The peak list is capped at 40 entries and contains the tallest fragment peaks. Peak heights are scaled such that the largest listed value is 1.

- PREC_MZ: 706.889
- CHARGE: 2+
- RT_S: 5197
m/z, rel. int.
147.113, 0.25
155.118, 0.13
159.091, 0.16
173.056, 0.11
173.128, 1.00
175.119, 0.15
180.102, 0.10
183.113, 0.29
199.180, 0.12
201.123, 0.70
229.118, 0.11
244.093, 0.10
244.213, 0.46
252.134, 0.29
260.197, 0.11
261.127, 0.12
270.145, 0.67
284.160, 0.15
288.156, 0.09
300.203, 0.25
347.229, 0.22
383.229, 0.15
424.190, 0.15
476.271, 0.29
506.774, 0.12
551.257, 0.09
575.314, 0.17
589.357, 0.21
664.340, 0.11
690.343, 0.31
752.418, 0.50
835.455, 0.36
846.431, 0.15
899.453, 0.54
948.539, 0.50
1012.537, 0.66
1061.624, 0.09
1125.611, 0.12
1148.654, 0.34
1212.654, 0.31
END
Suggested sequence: VTSILM(ox)YIESIK
Match probability: 0.99
Could also be: none
Cleavages seen: 10 of 11
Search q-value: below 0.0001
Protein: Acetyl-CoA synthetase, putative (EHI_178960, C4LUV9)
Protein positions: 205-216
Order taken from the database: V1-T2
Explained peaks: {"147.113": "y1", "173.128": "a2", "183.113": "b2-H2O", "201.123": "b2", "260.197": "y2", "261.127": "internal LM(ox)", "270.145": "b3-H2O", "288.156": "b3", "347.229": "y3", "383.229": "b4-H2O", "424.190": "internal LM(ox)Y", "476.271": "y4", "506.774": "y8++", "589.357": "y5", "752.418": "y6", "835.455": "y7-CH4SO", "899.453": "y7", "948.539": "y8-CH4SO", "1012.537": "y8", "1061.624": "y9-CH4SO", "1148.654": "y10-CH4SO", "1212.654": "y10"}

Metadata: Sampled organism(s): Entamoeba histolytica HM-1:IMSS. Experimental condition: strain: HM-1:IMSS; material: trophozoites; genotype: empty vector (pEhEx-HA mock); treatment: DSP crosslinking; medium: BIS medium; extract: anti-HA co-immunoprecipitation eluate. Enzymatic digestion was performed using trypsin. Spectra from Orbitrap Fusion Lumos.